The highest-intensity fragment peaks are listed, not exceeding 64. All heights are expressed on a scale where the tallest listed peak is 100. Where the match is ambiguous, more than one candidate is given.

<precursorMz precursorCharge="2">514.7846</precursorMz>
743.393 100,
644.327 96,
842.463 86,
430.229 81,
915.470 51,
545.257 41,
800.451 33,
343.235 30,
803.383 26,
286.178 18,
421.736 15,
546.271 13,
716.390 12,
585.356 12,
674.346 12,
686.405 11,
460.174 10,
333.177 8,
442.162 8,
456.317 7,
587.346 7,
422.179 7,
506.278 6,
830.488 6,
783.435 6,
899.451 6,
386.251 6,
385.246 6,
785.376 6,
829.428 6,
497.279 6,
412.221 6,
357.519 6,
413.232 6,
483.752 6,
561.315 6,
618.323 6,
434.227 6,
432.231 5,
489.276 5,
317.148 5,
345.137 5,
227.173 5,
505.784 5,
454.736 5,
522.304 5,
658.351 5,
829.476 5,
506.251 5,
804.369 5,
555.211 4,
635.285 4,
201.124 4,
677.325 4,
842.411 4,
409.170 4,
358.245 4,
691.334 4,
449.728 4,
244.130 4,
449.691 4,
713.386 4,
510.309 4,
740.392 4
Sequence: SVVVVDPEGK - very likely
Modified residues: none
Molecular formula: C45H77N11O16
Calculated mass: 1027.5550 Da
Precursor mass error: -0.3 ppm
Matched intensity: 52%
Precursor neutral mass: 1027.555 Da
Order not fixed by the main ion series: S1-V2, E8-K10
Peak labels: y3 +EGK = 333.177; y4 +P = 430.229; y5 +D = 545.257; y6 +V = 644.327; y7 +V = 743.393; y8 +V = 842.463; y8^2+ = 421.736; b3 +SVV = 286.178; b4 +V = 385.246; y4-18 = 412.221; p-18^2+ = 505.784; p-17^2+ = 506.278

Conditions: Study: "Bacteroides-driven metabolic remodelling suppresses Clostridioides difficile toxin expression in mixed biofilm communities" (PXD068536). The material is from Phocaeicola dorei CL02T00C15. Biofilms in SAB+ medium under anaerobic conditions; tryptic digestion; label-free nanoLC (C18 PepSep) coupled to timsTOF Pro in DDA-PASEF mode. Experimental condition: strain: CL02T00C15; medium: SAB+ broth. The peptides come from proteins digested with trypsin. Instrument = timsTOF Pro.